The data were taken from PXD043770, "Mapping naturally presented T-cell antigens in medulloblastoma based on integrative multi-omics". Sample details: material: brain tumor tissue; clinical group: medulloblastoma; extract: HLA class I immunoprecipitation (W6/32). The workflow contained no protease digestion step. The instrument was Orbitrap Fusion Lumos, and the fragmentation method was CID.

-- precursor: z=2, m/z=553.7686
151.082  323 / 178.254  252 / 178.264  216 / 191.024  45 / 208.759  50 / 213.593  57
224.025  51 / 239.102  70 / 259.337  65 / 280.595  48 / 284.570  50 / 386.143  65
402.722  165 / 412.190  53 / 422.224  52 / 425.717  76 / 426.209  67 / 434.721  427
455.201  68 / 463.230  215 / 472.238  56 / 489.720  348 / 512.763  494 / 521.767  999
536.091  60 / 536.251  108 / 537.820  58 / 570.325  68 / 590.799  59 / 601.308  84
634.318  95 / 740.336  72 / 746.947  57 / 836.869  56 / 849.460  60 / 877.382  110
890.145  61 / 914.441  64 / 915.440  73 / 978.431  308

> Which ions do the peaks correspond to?
239.102 (y2 +GY); 601.308 (y5 +KPH); 877.382 (y7 +M(+15.99)E); 978.431 (y8 +T); 489.720 (y8 2+); 634.318 (b5); 434.721 (b7 2+ +PH); 463.230 (b8 2+ +G); 455.201 (y4-H2O); 570.325 (b5-CH4SO); 425.717 (b7-H2O 2+); 426.209 (b7-NH3 2+); 521.767 (p-CH4SO 2+)

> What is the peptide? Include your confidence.
KTM(+15.99)EKPHGY (high)

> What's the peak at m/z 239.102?
The signal at m/z 239.102 corresponds to y2, namely the last 2 residues (GY), charge 1+.